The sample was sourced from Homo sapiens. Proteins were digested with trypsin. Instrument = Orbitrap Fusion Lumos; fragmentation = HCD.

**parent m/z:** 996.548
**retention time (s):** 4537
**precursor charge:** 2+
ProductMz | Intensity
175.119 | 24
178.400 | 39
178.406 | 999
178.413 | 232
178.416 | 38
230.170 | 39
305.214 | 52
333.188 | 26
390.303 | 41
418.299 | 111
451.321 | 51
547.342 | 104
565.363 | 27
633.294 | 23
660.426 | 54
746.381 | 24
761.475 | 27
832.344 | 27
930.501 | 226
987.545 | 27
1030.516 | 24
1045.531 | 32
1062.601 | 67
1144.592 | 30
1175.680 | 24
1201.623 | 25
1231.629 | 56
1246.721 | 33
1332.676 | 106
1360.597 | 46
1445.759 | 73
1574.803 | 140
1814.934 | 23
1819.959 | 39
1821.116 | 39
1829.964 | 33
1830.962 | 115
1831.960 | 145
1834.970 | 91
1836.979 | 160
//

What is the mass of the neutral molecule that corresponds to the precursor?
M = (m/z − 1.00728) × 2 = 1991.081 Da.

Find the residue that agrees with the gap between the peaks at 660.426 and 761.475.
The gap comes to 101.049. The residue that fits is threonine (T), residue mass 101.048.

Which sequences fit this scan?
  (+304.21)-IEITSVDLALGNETGR (prob. 99%)

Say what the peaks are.
175.119	y1
305.214	whole tag
333.188	y3
390.303	a1
418.299	b1
547.342	b2
633.294	y6
660.426	b3
746.381	y7
761.475	b4
930.501	y9
987.545	precursor-H2O(2+)
1045.531	y10
1062.601	b7
1144.592	y11
1175.680	b8
1231.629	y12
1246.721	b9
1332.676	y13
1445.759	y14
1574.803	y15

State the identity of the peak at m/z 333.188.
m/z 333.188 is labelled y3, which refers to the last 3 residues (TGR), charge 1+.

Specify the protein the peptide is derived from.
Trafficking protein particle complex subunit 11 (TRAPPC11, Q7Z392), residues 682 to 697.